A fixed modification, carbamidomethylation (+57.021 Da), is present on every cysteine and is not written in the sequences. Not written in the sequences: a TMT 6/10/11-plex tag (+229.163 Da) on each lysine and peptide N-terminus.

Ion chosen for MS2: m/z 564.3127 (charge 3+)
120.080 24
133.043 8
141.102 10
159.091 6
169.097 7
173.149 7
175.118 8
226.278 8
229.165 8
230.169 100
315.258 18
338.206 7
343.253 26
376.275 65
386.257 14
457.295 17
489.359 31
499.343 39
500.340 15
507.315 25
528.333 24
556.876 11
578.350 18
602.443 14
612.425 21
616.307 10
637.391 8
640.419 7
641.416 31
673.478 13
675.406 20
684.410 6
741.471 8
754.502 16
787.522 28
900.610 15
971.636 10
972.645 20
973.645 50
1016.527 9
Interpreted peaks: {"y1 +K": 376.275, "y2 +M": 507.315, "y3 +A": 578.350, "y4 +P": 675.406, "y4 2+": 338.206, "b2 +GV": 386.257, "b3 +L": 499.343, "b4 +I": 612.425, "b5 +E": 741.471, "b7 +CD": 1016.527, "imm. C(cam)": 133.043, "tag ion": 230.169}
Interpretation: GVLIECDPAMK - 0.99
Modifications: only the fixed ones; Calculated monoisotopic mass: 1689.9199 Da; Mass error: -2.2 ppm; Bonds covered: 8 of 10; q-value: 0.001; Source protein: General transcription factor IIH subunit 5 (GTF2H5, Q6ZYL4); Taxon: Homo sapiens; Precursor neutral mass: 1689.916 Da; Order not fixed by the main ion series: G1-V2, C6-D7

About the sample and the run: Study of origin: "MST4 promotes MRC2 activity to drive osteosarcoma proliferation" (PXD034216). Material from Homo sapiens was analysed. The proteins were cleaved with trypsin. Run on Orbitrap Fusion, fragmented with HCD.